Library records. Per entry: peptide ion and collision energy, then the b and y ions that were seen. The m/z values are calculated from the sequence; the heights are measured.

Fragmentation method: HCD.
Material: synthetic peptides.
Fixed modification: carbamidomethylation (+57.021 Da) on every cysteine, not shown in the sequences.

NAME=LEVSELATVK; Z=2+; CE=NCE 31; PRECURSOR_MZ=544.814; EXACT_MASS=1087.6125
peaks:
243.134:100 = b(2)
747.425:70 = y(7)
846.493:69 = y(8)
147.113:18 = y(1)
531.350:16 = y(5)
660.393:14 = y(6)
975.536:14 = y(9)
418.266:13 = y(4)
347.229:8 = y(3)
342.202:8 = b(3)
246.181:5 = y(2)
429.234:2 = b(4)
//

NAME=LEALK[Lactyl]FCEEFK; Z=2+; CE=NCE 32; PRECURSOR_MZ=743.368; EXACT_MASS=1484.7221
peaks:
147.113:100 = y(1)
243.134:96 = b(2)
314.171:90 = b(3)
686.826:35 = y(10) 2+
294.181:27 = y(2)
586.786:27 = y(8) 2+
552.266:26 = y(4)
423.224:24 = y(3)
427.255:20 = b(4)
596.781:9 = b(9) 2+
670.316:8 = b(10) 2+
774.440:4 = b(6)
712.297:4 = y(5)
//

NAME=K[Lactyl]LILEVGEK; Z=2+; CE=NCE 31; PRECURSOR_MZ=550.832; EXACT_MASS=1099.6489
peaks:
787.456:100 = y(7)
314.207:80 = b(2)
147.113:49 = y(1)
674.372:37 = y(6)
900.540:25 = y(8)
427.292:24 = b(3)
333.177:21 = y(3)
561.288:19 = y(5)
432.245:16 = y(4)
276.155:8 = y(2)
669.418:1 = b(5)
//

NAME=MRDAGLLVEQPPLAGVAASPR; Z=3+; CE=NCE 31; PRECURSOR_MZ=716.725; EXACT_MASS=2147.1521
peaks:
518.301:100 = y(11) 2+
1035.595:72 = y(11)
175.119:56 = y(1)
757.403:52 = b(7)
938.542:45 = y(10)
985.514:32 = b(9)
1113.572:31 = b(10)
657.368:25 = y(7)
469.775:16 = y(10) 2+
272.172:15 = y(2)
644.318:14 = b(6)
728.405:10 = y(8)
1163.653:7 = y(12)
841.489:7 = y(9)
359.204:7 = y(3)
430.241:6 = y(4)
605.816:5 = b(11) 2+
557.290:5 = b(10) 2+
493.260:4 = b(9) 2+
428.739:3 = b(8) 2+
746.403:2 = b(14) 2+
1292.696:2 = y(13)
710.884:2 = b(13) 2+
531.234:1 = b(5)
873.499:1 = y(18) 2+
1210.625:1 = b(11)
421.248:1 = y(9) 2+
266.121:1 = b(5) 2+
//

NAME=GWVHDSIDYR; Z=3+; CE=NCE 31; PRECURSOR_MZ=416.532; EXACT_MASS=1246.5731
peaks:
338.182:100 = y(2)
453.209:73 = y(3)
175.119:35 = y(1)
768.352:30 = y(6)
244.108:23 = b(2)
502.743:15 = y(8) 2+
653.325:14 = y(5)
682.294:13 = b(6)
566.293:7 = y(4)
227.108:6 = y(3) 2+
905.411:4 = y(7)
595.262:3 = b(5)
298.135:2 = b(5) 2+
327.166:1 = y(5) 2+
480.235:1 = b(4)
240.621:1 = b(4) 2+
795.378:1 = b(7)
283.650:1 = y(4) 2+
341.651:1 = b(6) 2+
595.783:1 = y(9) 2+
1004.480:1 = y(8)
910.405:1 = b(8)
//

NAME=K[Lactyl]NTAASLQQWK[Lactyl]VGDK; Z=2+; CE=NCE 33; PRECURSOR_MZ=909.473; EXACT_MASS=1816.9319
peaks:
1060.542:100 = y(8)
1173.626:56 = y(9)
1400.717:28 = b(11)
315.166:25 = b(2)
418.230:23 = y(4)
319.161:19 = y(3)
1260.658:19 = y(10)
618.346:17 = y(5)
416.214:17 = b(3)
147.113:16 = y(1)
1331.695:16 = y(11)
804.425:11 = y(6)
932.484:8 = y(7)
1503.780:6 = y(13)
587.317:4 = y(9) 2+
//

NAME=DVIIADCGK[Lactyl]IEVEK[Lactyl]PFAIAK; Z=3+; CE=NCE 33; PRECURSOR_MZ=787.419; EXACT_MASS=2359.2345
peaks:
328.187:100 = b(3)
646.392:90 = y(6)
215.103:82 = b(2)
1203.662:44 = y(10)
787.445:35 = y(13) 2+
975.551:32 = y(8)
846.508:29 = y(7)
1074.619:27 = y(9)
1316.746:26 = y(11)
218.150:26 = y(2)
441.271:26 = b(4)
147.113:18 = y(1)
331.234:9 = y(3)
402.271:8 = y(4)
512.308:6 = b(5)
1573.884:5 = y(13)
323.700:5 = y(6) 2+
549.340:4 = y(5)
627.335:3 = b(6)
//

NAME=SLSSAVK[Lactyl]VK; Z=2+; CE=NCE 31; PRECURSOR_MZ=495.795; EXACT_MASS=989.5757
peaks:
201.123:100 = b(2)
790.467:94 = y(7)
147.113:71 = y(1)
703.435:35 = y(6)
446.297:32 = y(3)
545.366:21 = y(4)
616.403:20 = y(5)
545.293:18 = b(6)
375.187:9 = b(4)
246.181:7 = y(2)
745.409:7 = b(7)
446.225:5 = b(5)
308.705:2 = y(5) 2+
373.208:1 = b(7) 2+
844.477:1 = b(8)
//